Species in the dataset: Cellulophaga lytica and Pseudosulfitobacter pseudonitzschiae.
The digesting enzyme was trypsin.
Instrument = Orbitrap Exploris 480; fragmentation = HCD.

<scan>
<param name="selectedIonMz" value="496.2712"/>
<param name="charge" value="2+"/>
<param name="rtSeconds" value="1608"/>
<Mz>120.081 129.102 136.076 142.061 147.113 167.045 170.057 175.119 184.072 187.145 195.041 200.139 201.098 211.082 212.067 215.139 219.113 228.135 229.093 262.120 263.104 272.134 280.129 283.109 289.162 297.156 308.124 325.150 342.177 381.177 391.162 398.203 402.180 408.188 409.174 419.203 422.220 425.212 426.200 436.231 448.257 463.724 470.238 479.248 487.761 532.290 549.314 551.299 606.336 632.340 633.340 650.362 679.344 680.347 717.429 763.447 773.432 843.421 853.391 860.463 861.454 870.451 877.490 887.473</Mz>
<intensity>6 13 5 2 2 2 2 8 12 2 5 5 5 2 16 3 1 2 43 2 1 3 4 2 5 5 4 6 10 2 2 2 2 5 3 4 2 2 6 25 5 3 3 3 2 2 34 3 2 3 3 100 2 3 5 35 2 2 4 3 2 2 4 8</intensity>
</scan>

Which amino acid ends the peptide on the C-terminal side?
R, arginine.

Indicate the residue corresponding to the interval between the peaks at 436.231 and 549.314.
The gap amounts to 113.083; the matching residue is leucine or isoleucine (L/I) at residue mass 113.084.

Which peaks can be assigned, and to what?
ion	m/z
imm F	120.081
y1	175.119
internal-IT-CO	187.145
internal-NI-CO	200.139
a2	201.098
b2-H2O	211.082
b2-NH3	212.067
internal-IT	215.139
internal-NI	228.135
b2	229.093
internal-FN	262.120
y2-NH3	272.134
y2	289.162
b3-NH3	325.150
b3	342.177
y3-NH3	419.203
b4-H2O	425.212
b4-NH3	426.200
y3	436.231
prec-NH3++	487.761
y4-NH3	532.290
y4	549.314
y5-NH3	633.340
y5	650.362
y6	763.447
y7-NH3	860.463
y7	877.490

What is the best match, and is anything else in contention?
NNITLFNR - secure

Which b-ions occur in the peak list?
b2 and b3.